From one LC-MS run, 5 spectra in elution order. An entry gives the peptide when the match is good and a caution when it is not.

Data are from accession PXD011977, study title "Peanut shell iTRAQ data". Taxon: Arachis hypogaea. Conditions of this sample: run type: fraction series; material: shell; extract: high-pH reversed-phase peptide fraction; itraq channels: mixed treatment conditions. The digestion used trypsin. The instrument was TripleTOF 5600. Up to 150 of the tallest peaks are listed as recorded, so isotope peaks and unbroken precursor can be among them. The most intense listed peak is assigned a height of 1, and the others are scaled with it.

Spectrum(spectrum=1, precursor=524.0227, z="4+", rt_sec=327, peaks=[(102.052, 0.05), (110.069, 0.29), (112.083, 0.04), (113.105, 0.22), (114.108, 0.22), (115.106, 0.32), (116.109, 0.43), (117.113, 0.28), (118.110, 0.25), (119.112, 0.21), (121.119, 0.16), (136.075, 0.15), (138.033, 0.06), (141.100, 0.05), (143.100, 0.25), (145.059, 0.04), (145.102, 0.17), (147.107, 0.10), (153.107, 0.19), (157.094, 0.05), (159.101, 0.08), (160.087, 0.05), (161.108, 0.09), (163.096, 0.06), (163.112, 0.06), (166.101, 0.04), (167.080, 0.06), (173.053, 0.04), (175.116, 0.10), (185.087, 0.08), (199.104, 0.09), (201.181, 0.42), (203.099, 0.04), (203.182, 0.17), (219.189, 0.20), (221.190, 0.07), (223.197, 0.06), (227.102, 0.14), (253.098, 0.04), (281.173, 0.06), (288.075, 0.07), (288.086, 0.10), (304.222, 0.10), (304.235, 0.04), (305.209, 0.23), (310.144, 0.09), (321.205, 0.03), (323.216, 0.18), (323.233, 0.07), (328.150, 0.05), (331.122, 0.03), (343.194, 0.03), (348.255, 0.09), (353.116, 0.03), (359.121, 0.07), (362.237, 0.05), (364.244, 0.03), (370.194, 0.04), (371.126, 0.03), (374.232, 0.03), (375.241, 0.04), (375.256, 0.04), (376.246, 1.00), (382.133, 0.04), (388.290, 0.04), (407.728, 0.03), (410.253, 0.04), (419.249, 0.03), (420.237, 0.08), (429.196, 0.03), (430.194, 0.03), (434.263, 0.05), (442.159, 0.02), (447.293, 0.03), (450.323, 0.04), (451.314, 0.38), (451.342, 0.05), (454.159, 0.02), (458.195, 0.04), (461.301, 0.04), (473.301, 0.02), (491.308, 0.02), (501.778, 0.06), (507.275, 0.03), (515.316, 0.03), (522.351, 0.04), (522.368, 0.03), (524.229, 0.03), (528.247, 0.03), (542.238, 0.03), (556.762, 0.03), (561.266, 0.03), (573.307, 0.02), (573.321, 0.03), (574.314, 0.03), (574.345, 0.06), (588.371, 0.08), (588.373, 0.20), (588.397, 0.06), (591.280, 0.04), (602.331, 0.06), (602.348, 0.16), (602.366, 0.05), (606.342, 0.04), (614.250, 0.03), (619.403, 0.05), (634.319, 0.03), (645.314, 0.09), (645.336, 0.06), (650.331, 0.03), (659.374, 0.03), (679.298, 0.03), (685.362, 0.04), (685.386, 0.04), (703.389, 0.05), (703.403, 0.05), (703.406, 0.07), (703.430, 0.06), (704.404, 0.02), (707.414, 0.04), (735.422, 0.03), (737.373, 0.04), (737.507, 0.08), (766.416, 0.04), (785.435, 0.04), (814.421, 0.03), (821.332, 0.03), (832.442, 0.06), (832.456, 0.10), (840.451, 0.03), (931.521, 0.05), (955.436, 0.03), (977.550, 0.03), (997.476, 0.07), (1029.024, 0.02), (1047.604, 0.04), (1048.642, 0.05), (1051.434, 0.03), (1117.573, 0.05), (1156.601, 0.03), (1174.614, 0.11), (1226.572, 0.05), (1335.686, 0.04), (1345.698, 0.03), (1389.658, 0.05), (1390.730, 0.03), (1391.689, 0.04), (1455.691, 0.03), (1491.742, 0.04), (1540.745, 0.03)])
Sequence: (+304.21)-APETTN(+0.98)GDAVEDHK(+304.21)
ID confidence: 75%
Could also be: (+304.21)-APETTNGDAVEDHK(+304.21) selected as M+1 - 15%
The extra dalton could be deamidation or an isotope peak.
Source protein: Nucleolar protein 56 (Ahy_B01g054228, A0A445ATJ3); Precursor neutral mass: 2092.062 Da
Ion assignments (first sequence):
  110.07 imm H
  113.11 reporter
  114.11 reporter
  115.11 reporter
  116.11 reporter
  117.11 reporter
  118.11 reporter
  119.11 reporter
  121.12 reporter
  305.21 tag ion
  328.15 int PET
  343.19 y(3)-H2O 2+
  348.26 a(1)
  376.25 b(1)
  382.13 int EDH
  407.73 y(4)-H2O 2+
  429.20 int PETT
  451.31 y(1)
  473.30 b(2)
  501.78 y(6) 2+
  574.35 a(3)
  588.37 y(2)
  602.35 b(3)
  645.31 y(9) 2+
  685.39 b(4)-H2O
  703.39 b(4)
  703.40 y(3)
  704.40 y(3) M+1
  814.42 y(4)-H2O
  832.44 y(4)
  931.52 y(5)
  1117.57 y(7)
  1156.60 y(8)-H2O
  1174.61 y(8)
  1491.74 y(11)

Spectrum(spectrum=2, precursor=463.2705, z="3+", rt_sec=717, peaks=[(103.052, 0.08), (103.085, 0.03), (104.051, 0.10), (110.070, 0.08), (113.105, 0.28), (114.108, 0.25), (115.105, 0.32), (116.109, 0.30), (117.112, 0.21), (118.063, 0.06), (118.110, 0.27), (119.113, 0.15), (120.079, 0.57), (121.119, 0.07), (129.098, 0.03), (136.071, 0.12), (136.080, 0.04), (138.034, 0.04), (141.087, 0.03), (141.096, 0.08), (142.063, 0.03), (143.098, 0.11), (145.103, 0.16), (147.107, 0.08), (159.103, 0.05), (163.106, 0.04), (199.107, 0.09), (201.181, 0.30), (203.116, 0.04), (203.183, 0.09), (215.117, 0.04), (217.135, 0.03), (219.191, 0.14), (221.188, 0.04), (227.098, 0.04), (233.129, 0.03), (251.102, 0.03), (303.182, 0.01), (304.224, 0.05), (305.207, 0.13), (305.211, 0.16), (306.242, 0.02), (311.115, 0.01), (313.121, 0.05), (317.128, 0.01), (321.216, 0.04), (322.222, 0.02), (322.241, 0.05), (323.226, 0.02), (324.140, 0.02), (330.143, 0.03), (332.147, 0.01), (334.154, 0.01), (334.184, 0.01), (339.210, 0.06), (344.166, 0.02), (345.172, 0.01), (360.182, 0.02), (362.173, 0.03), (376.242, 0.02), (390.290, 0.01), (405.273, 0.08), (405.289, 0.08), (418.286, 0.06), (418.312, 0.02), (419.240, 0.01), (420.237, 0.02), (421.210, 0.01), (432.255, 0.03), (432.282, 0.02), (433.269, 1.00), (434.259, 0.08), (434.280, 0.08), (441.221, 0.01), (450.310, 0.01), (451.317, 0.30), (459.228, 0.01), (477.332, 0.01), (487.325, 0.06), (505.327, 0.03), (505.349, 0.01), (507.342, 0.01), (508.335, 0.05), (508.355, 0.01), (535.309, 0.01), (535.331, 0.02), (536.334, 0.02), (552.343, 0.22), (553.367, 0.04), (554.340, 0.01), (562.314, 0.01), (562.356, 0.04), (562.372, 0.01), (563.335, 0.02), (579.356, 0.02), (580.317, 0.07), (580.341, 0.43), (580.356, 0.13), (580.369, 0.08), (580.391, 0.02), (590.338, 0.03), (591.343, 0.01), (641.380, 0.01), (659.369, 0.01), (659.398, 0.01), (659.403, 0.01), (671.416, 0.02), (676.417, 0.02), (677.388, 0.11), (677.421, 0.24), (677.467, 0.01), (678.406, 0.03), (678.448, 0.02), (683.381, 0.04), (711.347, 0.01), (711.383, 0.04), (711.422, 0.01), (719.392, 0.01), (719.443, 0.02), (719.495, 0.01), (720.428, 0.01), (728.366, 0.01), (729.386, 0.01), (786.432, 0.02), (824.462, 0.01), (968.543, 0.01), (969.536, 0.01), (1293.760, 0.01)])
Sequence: (+304.21)-AGSSISEK(+304.21) selected as M+1
ID confidence: 60%
Precursor neutral mass: 1386.790 Da (M+1 peak)
Ion assignments:
  113.11 reporter
  114.11 reporter
  115.11 reporter
  116.11 reporter
  117.11 reporter
  118.11 reporter
  119.11 reporter
  121.12 reporter
  305.21 tag ion
  405.27 a(2)
  433.27 b(2)
  434.26 y(5) 2+
  451.32 y(1)
  562.36 y(2)-H2O
  563.34 y(2)-NH3
  580.36 y(2)
  720.43 b(5)

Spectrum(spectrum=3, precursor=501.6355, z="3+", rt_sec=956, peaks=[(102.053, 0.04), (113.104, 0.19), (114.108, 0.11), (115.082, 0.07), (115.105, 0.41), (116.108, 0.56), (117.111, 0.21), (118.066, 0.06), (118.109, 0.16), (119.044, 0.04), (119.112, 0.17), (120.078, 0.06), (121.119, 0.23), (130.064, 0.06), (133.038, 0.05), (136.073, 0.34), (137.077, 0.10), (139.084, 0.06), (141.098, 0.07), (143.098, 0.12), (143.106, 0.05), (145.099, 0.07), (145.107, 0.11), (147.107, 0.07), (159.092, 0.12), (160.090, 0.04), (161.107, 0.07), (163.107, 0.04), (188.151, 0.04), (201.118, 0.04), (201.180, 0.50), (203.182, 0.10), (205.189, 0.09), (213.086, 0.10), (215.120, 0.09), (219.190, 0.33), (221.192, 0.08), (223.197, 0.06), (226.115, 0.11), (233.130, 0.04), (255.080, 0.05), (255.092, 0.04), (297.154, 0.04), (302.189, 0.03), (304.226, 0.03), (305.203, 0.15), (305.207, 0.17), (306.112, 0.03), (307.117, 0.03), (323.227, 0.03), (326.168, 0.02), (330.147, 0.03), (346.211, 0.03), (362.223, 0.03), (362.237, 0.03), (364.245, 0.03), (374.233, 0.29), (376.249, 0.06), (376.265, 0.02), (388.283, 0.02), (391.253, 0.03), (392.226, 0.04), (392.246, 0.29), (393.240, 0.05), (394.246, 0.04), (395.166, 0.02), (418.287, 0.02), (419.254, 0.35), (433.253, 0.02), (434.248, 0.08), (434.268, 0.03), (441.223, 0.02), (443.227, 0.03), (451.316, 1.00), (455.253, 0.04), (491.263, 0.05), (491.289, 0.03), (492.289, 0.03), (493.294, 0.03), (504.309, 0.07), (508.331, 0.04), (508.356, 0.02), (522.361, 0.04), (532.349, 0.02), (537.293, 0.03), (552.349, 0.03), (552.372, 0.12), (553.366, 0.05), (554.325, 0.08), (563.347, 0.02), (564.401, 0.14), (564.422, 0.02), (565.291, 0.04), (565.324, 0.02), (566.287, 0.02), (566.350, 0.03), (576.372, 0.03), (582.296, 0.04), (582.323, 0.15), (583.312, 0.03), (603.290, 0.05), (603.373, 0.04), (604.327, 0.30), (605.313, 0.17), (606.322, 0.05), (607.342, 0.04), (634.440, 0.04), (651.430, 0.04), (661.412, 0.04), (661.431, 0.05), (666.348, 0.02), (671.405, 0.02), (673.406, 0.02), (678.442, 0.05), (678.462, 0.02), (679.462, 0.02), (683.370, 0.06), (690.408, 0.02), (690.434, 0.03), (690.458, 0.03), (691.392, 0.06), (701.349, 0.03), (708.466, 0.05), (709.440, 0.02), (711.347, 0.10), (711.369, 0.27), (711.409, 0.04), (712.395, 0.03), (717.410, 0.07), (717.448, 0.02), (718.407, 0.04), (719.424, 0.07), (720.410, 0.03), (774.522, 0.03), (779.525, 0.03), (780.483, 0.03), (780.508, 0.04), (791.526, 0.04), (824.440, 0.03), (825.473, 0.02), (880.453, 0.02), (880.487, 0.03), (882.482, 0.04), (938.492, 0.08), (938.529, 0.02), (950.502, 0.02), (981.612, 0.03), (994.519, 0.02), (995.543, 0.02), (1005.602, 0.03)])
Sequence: (+304.21)-NYEINLK(+304.21) selected as M+1
ID confidence: 99%
Molecular formula: C54[13C]14H112N16[15N]2O19; Precursor neutral mass: 1501.885 Da (M+1 peak)
Ion assignments:
  113.10 reporter
  114.11 reporter
  115.11 reporter
  116.11 reporter
  117.11 reporter
  118.11 reporter
  119.11 reporter
  121.12 reporter
  136.07 imm Y
  137.08 imm Y M+1
  419.25 b(1)
  451.32 y(1)
  554.33 a(2)
  564.40 y(2)
  565.29 b(2)-NH3
  661.41 y(3)-NH3
  678.44 y(3)
  683.37 a(3)
  791.53 y(4)
  824.44 b(4)
  938.49 b(5)

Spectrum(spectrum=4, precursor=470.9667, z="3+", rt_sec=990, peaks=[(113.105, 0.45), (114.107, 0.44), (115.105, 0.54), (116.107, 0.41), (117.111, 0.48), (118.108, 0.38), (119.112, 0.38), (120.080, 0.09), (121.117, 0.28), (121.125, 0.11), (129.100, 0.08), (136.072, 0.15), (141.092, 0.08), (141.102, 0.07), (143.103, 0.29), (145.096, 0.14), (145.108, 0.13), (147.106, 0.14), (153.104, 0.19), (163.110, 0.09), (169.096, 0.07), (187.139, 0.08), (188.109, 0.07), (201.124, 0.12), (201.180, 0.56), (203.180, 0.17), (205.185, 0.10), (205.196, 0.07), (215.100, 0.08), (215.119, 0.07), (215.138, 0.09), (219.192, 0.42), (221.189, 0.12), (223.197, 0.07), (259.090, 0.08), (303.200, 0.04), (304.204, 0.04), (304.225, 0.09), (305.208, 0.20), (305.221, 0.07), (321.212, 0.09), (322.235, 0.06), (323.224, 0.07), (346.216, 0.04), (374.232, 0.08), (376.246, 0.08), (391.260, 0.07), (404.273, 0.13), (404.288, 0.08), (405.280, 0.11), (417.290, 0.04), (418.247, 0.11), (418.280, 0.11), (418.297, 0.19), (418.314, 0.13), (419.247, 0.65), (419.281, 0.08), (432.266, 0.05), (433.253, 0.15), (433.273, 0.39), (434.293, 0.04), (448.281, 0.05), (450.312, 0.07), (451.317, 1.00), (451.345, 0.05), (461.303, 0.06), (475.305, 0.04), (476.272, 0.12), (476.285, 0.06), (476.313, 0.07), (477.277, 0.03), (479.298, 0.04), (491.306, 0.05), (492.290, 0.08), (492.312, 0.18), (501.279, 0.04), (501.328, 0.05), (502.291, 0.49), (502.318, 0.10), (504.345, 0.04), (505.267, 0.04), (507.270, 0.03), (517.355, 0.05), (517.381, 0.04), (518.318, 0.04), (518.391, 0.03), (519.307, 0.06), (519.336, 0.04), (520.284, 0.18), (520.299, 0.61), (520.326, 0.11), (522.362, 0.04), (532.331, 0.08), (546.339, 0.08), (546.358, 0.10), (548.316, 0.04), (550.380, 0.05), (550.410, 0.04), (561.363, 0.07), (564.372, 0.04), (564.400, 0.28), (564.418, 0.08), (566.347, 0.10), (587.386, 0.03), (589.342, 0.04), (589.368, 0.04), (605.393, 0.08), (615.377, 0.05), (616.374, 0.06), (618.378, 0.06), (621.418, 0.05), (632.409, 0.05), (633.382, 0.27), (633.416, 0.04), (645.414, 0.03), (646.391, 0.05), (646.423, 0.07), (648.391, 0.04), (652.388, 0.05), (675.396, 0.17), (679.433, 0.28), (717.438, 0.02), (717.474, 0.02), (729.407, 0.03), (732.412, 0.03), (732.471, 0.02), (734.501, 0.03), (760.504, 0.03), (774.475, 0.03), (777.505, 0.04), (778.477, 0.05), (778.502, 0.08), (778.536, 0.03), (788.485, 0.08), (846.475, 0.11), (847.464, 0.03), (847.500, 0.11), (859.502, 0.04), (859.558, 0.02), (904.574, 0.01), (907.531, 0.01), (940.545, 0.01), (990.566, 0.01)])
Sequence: (+304.21)-QLELAVK(+304.21) selected as M+2
ID confidence: 85%
Molecular formula: C50[13C]14H113N15[15N]2O17; Precursor neutral mass: 1409.878 Da (M+2 peak)
Ion assignments:
  113.11 reporter
  114.11 reporter
  115.11 reporter
  116.11 reporter
  117.11 reporter
  118.11 reporter
  119.11 reporter
  121.12 reporter
  433.27 b(1)
  434.29 y(1)-NH3
  451.32 y(1)
  546.36 b(2)
  550.38 y(2)
  621.42 y(3)
  675.40 b(3)
  717.47 y(4)-NH3
  734.50 y(4)
  788.49 b(4)
  859.50 b(5)

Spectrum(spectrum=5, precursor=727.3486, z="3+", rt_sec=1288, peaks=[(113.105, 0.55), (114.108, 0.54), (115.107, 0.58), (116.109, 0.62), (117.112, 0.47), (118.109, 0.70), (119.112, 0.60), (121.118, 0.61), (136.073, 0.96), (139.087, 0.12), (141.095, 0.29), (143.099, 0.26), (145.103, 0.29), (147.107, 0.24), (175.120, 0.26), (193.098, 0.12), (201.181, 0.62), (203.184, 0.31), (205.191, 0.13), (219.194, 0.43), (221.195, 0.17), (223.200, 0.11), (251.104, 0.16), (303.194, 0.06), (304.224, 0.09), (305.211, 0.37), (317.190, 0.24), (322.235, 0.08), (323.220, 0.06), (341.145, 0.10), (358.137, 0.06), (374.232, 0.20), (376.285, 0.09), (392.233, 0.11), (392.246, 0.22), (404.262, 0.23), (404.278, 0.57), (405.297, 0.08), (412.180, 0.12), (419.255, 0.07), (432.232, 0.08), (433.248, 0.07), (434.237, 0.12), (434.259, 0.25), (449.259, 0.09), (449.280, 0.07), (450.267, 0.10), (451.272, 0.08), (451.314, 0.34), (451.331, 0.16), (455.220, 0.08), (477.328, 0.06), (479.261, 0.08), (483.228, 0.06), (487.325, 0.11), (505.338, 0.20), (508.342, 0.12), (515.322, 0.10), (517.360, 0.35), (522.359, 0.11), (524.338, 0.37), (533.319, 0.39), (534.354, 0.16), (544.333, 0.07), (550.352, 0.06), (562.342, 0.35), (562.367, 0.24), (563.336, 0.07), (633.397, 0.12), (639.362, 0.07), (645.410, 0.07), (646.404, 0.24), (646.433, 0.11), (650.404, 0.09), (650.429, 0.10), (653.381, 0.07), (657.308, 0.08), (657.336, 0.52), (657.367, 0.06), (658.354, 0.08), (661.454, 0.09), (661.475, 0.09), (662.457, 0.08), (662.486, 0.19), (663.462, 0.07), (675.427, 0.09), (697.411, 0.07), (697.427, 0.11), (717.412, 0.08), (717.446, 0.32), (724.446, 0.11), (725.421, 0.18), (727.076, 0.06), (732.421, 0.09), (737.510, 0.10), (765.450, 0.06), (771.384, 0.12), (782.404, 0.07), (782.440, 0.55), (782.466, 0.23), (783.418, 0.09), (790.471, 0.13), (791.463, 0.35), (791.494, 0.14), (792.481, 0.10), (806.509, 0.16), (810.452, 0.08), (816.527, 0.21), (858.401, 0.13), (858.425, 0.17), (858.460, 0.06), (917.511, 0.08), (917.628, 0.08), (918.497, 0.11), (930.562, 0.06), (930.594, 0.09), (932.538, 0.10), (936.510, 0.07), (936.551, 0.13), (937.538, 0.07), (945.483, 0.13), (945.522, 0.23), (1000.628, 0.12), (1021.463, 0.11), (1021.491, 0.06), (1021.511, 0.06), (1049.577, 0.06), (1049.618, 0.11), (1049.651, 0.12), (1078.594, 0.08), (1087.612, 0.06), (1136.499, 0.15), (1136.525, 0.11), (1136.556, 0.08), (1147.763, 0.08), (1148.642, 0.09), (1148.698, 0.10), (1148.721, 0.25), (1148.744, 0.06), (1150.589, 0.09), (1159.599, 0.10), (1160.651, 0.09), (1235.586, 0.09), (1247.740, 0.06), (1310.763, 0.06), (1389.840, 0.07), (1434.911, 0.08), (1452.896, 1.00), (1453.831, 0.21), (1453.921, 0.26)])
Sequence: (+304.21)-SLGYGYVN(+0.98)YSNPQDAAR
ID confidence: 99%
Molecular formula: C89[13C]7H142N25[15N]O32; Precursor neutral mass: 2179.024 Da
Ion assignments:
  113.11 reporter
  114.11 reporter
  115.11 reporter
  116.11 reporter
  117.11 reporter
  118.11 reporter
  119.11 reporter
  121.12 reporter
  175.12 y(1)
  305.21 tag ion
  317.19 y(3)
  392.25 b(1)
  477.33 a(2)
  487.33 b(2)-H2O
  505.34 b(2)
  534.35 a(3)
  544.33 b(3)-H2O
  562.34 b(3)
  657.34 y(6)
  725.42 b(4)
  771.38 y(7)
  782.44 b(5)
  858.40 y(8)
  917.51 a(6)
  945.48 b(6)
  1021.46 y(9)
  1136.50 y(10)
  1159.60 b(8)
  1235.59 y(11)